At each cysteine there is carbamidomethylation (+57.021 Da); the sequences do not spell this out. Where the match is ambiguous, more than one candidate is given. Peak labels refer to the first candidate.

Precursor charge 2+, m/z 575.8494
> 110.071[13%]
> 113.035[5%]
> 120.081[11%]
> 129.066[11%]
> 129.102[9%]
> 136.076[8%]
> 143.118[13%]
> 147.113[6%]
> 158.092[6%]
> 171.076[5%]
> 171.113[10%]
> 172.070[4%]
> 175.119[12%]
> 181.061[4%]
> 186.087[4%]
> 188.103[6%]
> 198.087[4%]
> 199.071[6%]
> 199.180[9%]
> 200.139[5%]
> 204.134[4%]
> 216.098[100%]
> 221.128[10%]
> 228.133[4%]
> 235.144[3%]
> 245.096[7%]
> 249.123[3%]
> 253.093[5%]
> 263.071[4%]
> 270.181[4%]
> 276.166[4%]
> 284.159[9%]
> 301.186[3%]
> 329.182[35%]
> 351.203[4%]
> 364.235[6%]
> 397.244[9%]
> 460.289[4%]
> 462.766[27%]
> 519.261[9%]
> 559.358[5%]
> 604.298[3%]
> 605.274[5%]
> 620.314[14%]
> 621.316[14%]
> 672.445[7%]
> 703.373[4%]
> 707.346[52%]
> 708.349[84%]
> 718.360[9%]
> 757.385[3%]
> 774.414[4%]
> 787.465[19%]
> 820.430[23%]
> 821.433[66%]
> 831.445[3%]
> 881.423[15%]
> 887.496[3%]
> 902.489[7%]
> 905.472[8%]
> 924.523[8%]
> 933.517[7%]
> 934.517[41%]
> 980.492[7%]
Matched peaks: 175.119 y1 +R | 460.289 y4 +ATL | 559.358 y5 +V | 672.445 y6 +L | 787.465 y7 +D | 924.523 y8 +H | 462.766 y8++ | 364.235 b3 +LLH | 158.092 y1-NH3 | 199.180 a2 | 110.071 H immonium
Candidates: {"LLHDLVATLR": "90%"}
Theoretical neutral mass: 1149.6870 Da
Intensity explained: 14%
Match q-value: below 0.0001
Probably co-isolated: TNLLSTGWTR (2+), giving 216.098 b2 | 276.166 y2 | 329.182 b3 | 620.314 y5 | 707.346 y6 | 820.430 y7 | 933.517 y8

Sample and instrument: The digest was prepared with trypsin. Fragmentation by HCD; spectra measured on Orbitrap Exploris 480.